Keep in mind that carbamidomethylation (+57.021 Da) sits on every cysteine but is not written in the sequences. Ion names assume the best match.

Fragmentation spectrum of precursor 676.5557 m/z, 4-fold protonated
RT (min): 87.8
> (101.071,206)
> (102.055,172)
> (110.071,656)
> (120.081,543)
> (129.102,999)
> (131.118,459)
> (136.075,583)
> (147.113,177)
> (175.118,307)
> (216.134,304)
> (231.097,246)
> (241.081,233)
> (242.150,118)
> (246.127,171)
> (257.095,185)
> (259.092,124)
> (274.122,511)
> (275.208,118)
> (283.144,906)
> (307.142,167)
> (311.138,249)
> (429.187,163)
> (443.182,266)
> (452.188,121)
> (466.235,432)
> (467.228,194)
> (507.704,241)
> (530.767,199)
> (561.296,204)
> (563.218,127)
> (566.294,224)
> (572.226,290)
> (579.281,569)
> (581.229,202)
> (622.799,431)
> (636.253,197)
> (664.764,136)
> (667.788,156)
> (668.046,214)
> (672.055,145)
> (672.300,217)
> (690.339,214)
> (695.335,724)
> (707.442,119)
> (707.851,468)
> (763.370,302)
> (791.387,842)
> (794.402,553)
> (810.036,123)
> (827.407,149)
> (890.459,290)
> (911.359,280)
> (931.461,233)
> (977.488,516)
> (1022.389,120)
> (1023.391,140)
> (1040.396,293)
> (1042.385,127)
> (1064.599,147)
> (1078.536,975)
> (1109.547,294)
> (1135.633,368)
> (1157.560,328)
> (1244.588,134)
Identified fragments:
imm. Q	101.071
a1	102.055
imm. H	110.071
imm. Y	136.075
y1	175.118
a2	231.097
b2-H2O	241.081
b2	259.092
b8-H2O 2+	443.182
b8 2+	452.188
y7 2+	466.235
y3	467.228
b9-H2O 2+	507.704
b5-H2O	563.218
y4	566.294
b10-H2O 2+	572.226
y9 2+	579.281
b5	581.229
y10 2+	622.799
b11-H2O 2+	636.253
b12-H2O 2+	664.764
prec-H2O 4+	672.055
prec-NH3 4+	672.300
y5	695.335
y12 2+	707.851
y13-NH3 2+	763.370
y6	794.402
y7	931.461
y9	1157.560
y10	1244.588
Hits: {"Q[Deamidated]EQGHHGQEEQGLSPEHVEVYER": "90%"}
Modifications: deamidation on Q1 | Intensity explained: 46% | Source protein: Protamine-2 (PRM2, P04554) | Location: 24-46 | Neutral mass: 2702.194 Da

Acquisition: Sampled organism(s): Homo sapiens. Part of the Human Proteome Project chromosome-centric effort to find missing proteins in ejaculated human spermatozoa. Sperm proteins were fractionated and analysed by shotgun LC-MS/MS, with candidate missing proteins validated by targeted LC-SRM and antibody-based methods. Sample details: material: ejaculated spermatozoa. Fragmentation used: HCD.